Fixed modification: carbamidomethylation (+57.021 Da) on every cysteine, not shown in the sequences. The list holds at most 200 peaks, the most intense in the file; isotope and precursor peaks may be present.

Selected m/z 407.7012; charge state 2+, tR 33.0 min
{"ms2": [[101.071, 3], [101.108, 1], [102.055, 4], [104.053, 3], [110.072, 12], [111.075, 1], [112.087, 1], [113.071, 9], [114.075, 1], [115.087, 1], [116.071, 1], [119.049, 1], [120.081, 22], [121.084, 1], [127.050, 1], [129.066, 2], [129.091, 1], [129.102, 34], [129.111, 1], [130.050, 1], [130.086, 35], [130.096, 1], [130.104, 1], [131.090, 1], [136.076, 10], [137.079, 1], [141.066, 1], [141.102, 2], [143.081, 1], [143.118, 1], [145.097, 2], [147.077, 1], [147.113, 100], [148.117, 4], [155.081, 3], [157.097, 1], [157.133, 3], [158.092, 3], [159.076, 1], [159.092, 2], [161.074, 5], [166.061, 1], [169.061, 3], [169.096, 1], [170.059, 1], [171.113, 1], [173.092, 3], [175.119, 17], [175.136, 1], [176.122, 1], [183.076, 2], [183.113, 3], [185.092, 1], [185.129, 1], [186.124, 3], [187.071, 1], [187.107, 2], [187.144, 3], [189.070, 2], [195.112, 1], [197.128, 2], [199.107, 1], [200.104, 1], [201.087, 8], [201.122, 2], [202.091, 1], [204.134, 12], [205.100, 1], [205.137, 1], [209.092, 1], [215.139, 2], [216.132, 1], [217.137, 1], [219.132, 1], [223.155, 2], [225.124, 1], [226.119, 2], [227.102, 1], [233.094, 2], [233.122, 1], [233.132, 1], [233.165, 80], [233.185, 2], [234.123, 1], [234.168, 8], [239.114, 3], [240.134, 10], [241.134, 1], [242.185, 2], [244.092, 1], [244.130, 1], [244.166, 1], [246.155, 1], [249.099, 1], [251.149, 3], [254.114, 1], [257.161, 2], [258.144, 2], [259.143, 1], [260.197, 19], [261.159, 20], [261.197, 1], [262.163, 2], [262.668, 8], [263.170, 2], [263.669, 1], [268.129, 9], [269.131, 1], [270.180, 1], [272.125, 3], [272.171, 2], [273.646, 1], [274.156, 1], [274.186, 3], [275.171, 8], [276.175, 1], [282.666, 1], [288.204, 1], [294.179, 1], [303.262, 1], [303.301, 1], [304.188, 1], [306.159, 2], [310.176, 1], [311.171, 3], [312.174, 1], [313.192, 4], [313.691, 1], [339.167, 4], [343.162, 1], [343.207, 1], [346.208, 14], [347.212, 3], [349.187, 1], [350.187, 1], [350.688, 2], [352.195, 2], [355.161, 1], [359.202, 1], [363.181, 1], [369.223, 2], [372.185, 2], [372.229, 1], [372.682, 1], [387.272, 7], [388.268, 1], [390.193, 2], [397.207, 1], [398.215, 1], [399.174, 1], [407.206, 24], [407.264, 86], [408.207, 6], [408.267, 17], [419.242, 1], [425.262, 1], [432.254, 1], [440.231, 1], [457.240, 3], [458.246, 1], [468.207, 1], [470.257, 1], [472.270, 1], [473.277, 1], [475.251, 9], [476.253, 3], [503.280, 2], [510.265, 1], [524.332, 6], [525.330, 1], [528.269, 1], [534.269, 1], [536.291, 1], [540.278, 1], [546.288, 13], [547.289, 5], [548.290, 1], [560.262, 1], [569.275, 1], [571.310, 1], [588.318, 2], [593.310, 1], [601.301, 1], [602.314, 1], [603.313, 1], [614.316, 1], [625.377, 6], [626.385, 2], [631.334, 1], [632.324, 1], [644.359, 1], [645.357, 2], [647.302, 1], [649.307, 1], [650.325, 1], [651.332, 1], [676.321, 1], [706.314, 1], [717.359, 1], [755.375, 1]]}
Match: [-17.0265]-QAEIENK [probable, 95%]
Mods: cyclisation to pyroglutamate on the N-terminus
Molecular formula: C34H55N9O14
Precursor error: +1.2 ppm
Backbone bonds with an ion: 5 of 6
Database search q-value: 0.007
Protein match: Paralemmin-1 (PALM, O75781)
Position in protein: 25-31
Taxon: Homo sapiens
Observed mass: 813.388 Da
Order not shown by the fragments: Q1-A2
Assignments: 147.113 is y1 | 261.159 is y2 | 390.193 is y3 | 503.280 is y4 | 632.324 is y5 | 183.076 is b2 | 129.102 is y1-H2O | 130.086 is y1-NH3 | 244.130 is y2-NH3 | 372.185 is y3-H2O | 614.316 is y5-H2O | 155.081 is a2 | 101.071 is imm(Q) | 101.108 is imm(K) | 102.055 is imm(E) | 131.090 is y1-NH3 isotope | 148.117 is y1 isotope | 262.163 is y2 isotope

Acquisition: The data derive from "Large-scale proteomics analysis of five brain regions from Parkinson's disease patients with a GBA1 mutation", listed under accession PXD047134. The sample was prepared from Homo sapiens. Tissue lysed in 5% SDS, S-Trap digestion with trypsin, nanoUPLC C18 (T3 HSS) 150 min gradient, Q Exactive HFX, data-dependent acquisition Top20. Conditions of this sample: material: brain tissue; clinical group: idiopathic Parkinson's disease. Peptides were generated by digestion with trypsin. Which fragmentation method? HCD.